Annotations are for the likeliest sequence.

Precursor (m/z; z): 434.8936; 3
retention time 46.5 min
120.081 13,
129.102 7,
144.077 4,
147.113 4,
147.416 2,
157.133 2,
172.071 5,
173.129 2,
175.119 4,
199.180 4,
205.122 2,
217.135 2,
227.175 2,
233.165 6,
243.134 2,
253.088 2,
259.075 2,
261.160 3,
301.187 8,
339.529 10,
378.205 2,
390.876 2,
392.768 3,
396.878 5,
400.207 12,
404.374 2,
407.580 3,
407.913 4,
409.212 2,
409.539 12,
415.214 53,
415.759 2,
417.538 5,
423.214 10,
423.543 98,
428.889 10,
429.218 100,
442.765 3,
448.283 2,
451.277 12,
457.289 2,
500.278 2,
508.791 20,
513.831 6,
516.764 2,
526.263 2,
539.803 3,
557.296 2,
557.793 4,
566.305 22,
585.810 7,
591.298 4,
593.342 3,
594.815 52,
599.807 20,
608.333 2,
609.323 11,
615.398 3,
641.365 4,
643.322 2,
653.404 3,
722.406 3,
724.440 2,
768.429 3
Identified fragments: 175.119 [y1], 415.759 [y6++], 451.277 [y7++], 508.791 [y8++], 339.529 [y8+++], 566.305 [y9++], 594.815 [y10++], 396.878 [y10+++], 172.071 [b2], 442.765 [y7-NH3++], 500.278 [y8-NH3++], 557.296 [y9-H2O++], 557.793 [y9-NH3++], 585.810 [y10-H2O++], 144.077 [a2], 428.889 [precursor-H2O+++], 429.218 [precursor-NH3+++], 120.081 [immonium F]
Candidate: NGDDAFVRRPR 99%
Formula: C54H87N21O17
Calculated mass: 1301.6589 Da
Explained intensity: 45%
Measured neutral mass: 1301.659 Da
Residues whose order the peaks leave open: F6-P10

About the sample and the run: Sample conditions: run type: standard. The technique used to fragment the peptides was HCD. Sample: chemically synthesised peptides.